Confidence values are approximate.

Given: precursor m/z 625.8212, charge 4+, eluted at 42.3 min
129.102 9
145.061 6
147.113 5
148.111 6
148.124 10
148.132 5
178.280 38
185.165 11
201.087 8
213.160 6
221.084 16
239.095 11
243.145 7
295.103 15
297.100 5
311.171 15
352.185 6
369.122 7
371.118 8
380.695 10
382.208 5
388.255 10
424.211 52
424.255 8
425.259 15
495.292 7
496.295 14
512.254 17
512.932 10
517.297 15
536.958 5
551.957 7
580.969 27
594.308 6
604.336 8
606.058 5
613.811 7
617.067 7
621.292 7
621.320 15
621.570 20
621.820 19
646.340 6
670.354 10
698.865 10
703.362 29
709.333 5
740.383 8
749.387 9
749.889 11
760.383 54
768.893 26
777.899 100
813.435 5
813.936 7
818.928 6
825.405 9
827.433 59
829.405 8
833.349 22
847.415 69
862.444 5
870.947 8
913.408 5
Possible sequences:
* NKELAESGIHFIGTGVSGGEEGALK - very high, 99%
Chemical formula: C108H174N30O38
Calculated mass: 2499.2605 Da
Explained intensity: 66%
Source protein: 6-phosphogluconate dehydrogenase, NADP(+)-dependent, decarboxylating (gndA, P80859)
Residues: 112-136
Peaks accounted for: 777.899 = b15^2+, 847.415 = y9, 827.433 = b16^2+, 760.383 = y8, 424.211 = y9^2+, 703.362 = y7, 580.969 = b17^3+, 768.893 = b15-H2O^2+, 621.570 = p-NH3^4+, 621.820 = p-NH3^4+ isotope, 517.297 = y5, 621.320 = p-H2O^4+, 749.889 = b14^2+ isotope, 670.354 = b12^2+, 388.255 = y4, 380.695 = y8^2+, 698.865 = b13^2+, 749.387 = b14^2+, 129.102 = y1-H2O, 870.947 = b17^2+, 740.383 = b14-H2O^2+, 829.405 = b8, 201.087 = internal AE, 551.957 = b16^3+, 243.145 = b2, 613.811 = b11^2+, 352.185 = y7^2+, 646.340 = y6, 145.061 = internal SG, 147.113 = y1

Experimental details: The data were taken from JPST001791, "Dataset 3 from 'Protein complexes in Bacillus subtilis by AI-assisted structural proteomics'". This one is from Bacillus subtilis subsp. subtilis str. 168. Experimental condition: strain: 168; material: cells, soluble proteome; treatment: in-cell crosslinking with DSSO; extract: crosslinked peptides enriched by cation exchange and size exclusion chromatography. Digestion was done with trypsin. MS/MS acquired on Orbitrap Fusion Lumos.